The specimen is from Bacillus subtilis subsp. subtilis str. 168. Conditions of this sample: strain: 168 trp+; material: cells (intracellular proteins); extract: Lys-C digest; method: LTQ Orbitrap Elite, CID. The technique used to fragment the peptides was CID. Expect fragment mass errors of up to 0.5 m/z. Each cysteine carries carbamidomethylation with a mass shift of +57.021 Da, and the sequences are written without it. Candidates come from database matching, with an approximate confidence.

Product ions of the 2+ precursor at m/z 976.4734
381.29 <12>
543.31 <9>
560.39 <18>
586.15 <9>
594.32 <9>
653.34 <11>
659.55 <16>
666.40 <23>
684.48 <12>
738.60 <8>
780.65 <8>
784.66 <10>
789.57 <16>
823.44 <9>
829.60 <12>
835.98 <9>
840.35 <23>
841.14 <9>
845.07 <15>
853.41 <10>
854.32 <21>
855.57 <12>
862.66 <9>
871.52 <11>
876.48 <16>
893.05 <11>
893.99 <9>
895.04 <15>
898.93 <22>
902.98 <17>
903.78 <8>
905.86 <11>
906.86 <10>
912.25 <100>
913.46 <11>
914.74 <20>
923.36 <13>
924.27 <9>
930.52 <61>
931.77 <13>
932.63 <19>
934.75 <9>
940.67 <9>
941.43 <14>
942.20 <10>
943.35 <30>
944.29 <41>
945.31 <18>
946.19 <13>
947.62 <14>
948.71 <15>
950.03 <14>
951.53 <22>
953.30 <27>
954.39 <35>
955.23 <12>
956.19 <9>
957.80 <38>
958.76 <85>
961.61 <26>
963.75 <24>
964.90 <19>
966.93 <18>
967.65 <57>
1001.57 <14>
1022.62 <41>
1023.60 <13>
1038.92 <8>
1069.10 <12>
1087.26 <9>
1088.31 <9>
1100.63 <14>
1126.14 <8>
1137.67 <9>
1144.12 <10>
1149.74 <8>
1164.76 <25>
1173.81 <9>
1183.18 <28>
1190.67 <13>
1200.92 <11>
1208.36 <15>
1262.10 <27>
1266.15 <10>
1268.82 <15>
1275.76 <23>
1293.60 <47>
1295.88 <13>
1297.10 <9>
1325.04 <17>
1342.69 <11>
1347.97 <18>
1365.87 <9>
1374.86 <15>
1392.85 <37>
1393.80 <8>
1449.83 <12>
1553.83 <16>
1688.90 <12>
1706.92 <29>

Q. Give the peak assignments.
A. y5 at 560.39, y6 +V at 659.55, y8 +YE at 951.53, y9 +A at 1022.62, y10 +D at 1137.67, y11 +M at 1268.82, y14 +GVE at 1553.83, y16 2+ +LR at 912.25, b6 at 684.48, b8 +MD at 930.52, b9 +A at 1001.57, b10 +Y at 1164.76, b11 +E at 1293.60, b12 +V at 1392.85, b13 +G at 1449.83, b15 +QE at 1706.92, b3-H2O at 381.29, b6-H2O at 666.40, b15-H2O at 1688.90, precursor-H2O 2+ at 967.65, y9 13C at 1023.60, b12 13C at 1393.80

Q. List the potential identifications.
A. {"ELRGVEMDAYEVGQEVK": 0.99}

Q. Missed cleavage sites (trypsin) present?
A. Yes: after R3 (1 in all).

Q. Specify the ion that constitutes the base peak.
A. What appears at m/z 912.25 is y16 2+, namely the last 16 residues (LRGVEMDAYEVGQEVK), charge 2+.

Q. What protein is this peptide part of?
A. Large ribosomal subunit protein uL3 (rplC, P42920), residues 82 to 98.